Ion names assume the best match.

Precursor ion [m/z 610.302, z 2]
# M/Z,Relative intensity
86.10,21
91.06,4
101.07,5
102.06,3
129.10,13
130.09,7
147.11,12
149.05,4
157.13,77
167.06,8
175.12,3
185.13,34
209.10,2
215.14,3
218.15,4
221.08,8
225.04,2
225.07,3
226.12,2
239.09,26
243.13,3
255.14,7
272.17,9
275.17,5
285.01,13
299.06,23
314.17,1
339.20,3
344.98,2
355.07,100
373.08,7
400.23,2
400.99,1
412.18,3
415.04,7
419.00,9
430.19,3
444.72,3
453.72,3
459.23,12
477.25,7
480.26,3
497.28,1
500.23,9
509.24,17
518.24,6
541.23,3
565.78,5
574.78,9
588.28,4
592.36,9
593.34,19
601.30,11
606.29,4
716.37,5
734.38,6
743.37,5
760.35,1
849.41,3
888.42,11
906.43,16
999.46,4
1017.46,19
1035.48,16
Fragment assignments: 147.11 is y1, 218.15 is y2, 275.17 is y3, 477.25 is y4, 606.29 is y5, 734.38 is y6, 849.41 is y7, 906.43 is y8, 453.72 is y8^2, 1035.48 is y9, 518.24 is y9^2, 574.78 is y10^2, 185.13 is b2, 314.17 is b3, 743.37 is b7, 129.10 is y1-H2O, 130.09 is y1-NH3, 459.23 is y4-H2O, 588.28 is y5-H2O, 716.37 is y6-H2O, 888.42 is y8-H2O, 444.72 is y8-H2O^2, 1017.46 is y9-H2O, 509.24 is y9-H2O^2, 565.78 is y10-H2O^2, 157.13 is a2, 601.30 is prec-H2O^2, 215.14 is int. LE-CO, 243.13 is int. LE, 430.19 is int. EGDK, 86.10 is imm. L/I, 102.06 is imm. E
First choice: ALEGDKEW[Oxidation]GAK
How sure: 90%
Calculated monoisotopic mass: 1218.5881 Da
Explained intensity: 53%
Bonds covered: 10 of 10

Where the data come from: The sample under study is from Frankia alni ACN14a. Proteins briefly run into SDS-PAGE, excised as a single band, trypsin-digested; peptides analysed by nanoLC-MS/MS on a Q Exactive HF. Experimental condition: strain: ACN14a. The digestion used trypsin.